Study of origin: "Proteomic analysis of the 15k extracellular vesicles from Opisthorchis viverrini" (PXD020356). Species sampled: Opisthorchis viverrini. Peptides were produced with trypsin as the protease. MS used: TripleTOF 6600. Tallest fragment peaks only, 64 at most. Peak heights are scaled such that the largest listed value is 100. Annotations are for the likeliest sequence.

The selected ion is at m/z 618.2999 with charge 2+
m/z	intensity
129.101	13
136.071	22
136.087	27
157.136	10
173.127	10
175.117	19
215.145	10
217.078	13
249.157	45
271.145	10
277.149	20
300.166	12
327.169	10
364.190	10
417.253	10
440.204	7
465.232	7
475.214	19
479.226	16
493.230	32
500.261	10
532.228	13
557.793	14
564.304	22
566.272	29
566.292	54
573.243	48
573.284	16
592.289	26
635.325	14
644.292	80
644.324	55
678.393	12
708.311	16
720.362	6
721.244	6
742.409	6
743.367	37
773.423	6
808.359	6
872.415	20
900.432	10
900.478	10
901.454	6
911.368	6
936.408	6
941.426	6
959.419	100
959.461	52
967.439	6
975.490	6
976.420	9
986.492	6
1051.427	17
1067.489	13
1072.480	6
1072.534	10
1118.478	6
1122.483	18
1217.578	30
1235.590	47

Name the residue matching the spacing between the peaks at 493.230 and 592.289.
For a gap of 99.059, the match is valine (V), with residue mass 99.068.

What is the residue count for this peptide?
Residues: 11.

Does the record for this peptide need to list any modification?
No, there is none to report.

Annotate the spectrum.
y1 175.12
a2 249.16
b3 364.19
b4-H2O 475.21
b4 493.23
a5 564.30
b5 592.29
y6 644.29
b7 720.36
y7 743.37
y8 872.42
y9-H2O 941.43
y9 959.46
y10 1072.53
precursor 1235.59

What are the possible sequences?
YLSEVAGPEDR [very high, 99%]

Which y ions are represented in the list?
y1, y6, y7, y8, y9 and y10.